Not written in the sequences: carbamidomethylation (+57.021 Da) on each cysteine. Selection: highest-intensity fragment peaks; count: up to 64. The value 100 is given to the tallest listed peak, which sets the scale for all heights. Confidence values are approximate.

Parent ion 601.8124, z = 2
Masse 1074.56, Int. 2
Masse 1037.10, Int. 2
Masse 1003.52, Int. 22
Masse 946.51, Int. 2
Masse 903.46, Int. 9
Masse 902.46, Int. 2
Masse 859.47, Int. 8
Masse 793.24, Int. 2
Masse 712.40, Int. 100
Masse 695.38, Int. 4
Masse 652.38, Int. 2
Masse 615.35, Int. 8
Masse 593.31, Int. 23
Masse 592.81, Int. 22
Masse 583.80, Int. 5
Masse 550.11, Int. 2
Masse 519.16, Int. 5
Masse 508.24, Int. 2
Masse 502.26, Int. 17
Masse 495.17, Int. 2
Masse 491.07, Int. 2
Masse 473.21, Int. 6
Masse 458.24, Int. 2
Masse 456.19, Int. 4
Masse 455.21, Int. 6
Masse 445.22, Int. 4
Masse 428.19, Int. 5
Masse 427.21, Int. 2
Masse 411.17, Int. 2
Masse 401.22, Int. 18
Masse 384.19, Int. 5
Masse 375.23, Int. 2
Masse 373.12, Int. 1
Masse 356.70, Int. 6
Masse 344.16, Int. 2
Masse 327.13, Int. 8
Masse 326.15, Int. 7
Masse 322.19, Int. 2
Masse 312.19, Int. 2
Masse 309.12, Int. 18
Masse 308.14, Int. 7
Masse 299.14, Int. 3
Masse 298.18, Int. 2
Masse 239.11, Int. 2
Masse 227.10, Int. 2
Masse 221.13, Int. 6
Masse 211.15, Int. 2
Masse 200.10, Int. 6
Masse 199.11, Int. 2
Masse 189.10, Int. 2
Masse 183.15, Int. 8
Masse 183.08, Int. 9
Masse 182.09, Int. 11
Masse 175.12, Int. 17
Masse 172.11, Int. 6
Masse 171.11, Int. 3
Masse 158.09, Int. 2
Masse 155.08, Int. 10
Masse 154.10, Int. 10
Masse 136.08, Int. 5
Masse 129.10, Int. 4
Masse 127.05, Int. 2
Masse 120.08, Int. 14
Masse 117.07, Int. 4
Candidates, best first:
* QAGSFPITPER [0.99]
Chemical formula: C53H83N15O17
Backbone bonds with an ion: 9 of 10
From protein: Alsin (ALS2, Q96Q42)
Location: 24-34
Organism: Homo sapiens
Precursor neutral mass: 1201.610 Da
Stretches of unproven order: P9-E10
Marked peaks: 712.40 -> y6; 593.31 -> precursor-H2O²⁺ M+1; 1003.52 -> y9; 592.81 -> precursor-H2O²⁺; 401.22 -> y3; 175.12 -> y1; 502.26 -> y4; 120.08 -> F immonium; 182.09 -> b2-H2O; 183.08 -> b2-NH3; 615.35 -> y5; 183.15 -> internal PI-CO; 327.13 -> b4-NH3; 859.47 -> y7; 326.15 -> b4-H2O; 172.11 -> a2; 200.10 -> b2; 473.21 -> b5-H2O; 356.70 -> y6²⁺; 384.19 -> y3-NH3; 695.38 -> y6-NH3; 171.11 -> internal TP-CO; 199.11 -> internal TP; 946.51 -> y8; 1074.56 -> y10; 158.09 -> y1-NH3; 312.19 -> internal PIT; 239.11 -> b3-H2O; 211.15 -> internal PI; 344.16 -> b4; 227.10 -> internal PE

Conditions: Source organism: Homo sapiens. The technique used to fragment the peptides was HCD.